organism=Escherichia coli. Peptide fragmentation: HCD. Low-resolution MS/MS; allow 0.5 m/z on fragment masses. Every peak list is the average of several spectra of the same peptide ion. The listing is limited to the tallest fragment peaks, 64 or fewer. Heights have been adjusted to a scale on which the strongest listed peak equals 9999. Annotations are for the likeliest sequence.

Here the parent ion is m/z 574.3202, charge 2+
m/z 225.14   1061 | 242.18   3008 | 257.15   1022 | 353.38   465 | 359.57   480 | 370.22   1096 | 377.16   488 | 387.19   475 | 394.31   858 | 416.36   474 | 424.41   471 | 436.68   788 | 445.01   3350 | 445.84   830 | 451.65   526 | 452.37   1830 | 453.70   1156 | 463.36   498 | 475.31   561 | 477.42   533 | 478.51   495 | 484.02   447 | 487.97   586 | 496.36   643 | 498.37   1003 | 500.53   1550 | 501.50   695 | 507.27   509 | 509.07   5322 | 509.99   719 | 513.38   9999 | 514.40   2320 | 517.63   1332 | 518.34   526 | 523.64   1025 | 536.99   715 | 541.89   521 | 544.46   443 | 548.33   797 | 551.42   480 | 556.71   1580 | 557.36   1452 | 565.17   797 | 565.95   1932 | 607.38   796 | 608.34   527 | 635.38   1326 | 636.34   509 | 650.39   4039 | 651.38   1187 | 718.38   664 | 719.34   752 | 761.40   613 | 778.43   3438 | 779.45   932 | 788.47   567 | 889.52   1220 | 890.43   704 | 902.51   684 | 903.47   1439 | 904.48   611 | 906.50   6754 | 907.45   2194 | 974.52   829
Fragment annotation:
* 416.36 = y3 +QLR
* 513.38 = y4 +P
* 257.15 = y4++
* 650.39 = y5 +H
* 778.43 = y6 +Q
* 906.50 = y7 +Q
* 453.70 = y7++
* 242.18 = b2 +LQ
* 370.22 = b3 +Q
* 498.37 = b4 +Q
* 635.38 = b5 +H
* 496.36 = y4-NH3
* 761.40 = y6-NH3
* 889.52 = y7-NH3
* 225.14 = b2-NH3
* 607.38 = a5
* 514.40 = y4 isotope
* 636.34 = b5 isotope
* 651.38 = y5 isotope
* 779.45 = y6 isotope
* 890.43 = y7-NH3 isotope
* 907.45 = y7 isotope
Peptide call: LQQQHPQLR [0.99]
Chemical formula: C49H82N18O14
Monoisotopic mass: 1146.6258 Da
Intensity explained: 53%